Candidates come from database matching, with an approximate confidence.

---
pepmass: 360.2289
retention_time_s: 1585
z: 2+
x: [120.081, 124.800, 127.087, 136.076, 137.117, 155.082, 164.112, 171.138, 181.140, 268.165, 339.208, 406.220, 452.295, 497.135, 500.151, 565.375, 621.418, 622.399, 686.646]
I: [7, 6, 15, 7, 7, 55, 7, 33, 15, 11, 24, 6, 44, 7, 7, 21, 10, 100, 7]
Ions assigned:
622.399 y6
155.082 b2
452.295 y4
339.208 y3
565.375 y5
127.087 a2
181.140 y1
268.165 b3
164.112 y1-NH3
ID: PGLISAR[+6.0201]
ID confidence: firm
Modified residues: a heavy SILAC label on R7 | Calculated monoisotopic mass: 718.4433 Da | Precursor error: -0.1 ppm | Matched intensity: 75% | Bond coverage: 5 of 6 | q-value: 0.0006 | Taxon: Homo sapiens | Measured neutral mass: 718.443 Da | Order not fixed by the main ion series: S5-A6

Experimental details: Taxon: Homo sapiens. Quantitative proteomic characterization of stomach (gastric) cancer cell lines using a SILAC-labelled reference proteome as an internal standard. Several gastric cancer cell lines (SNU-1, SNU-5, SNU-16, MKN-45, MKN-74) were analysed with replicates and peptide fractionation. Recorded for this sample: strain: MKN-45; material: cells; health: stomach cancer; fraction: fraction 7. The proteins were cleaved with trypsin. The peptide ions were fragmented by HCD; the mass spectrometer was Q Exactive.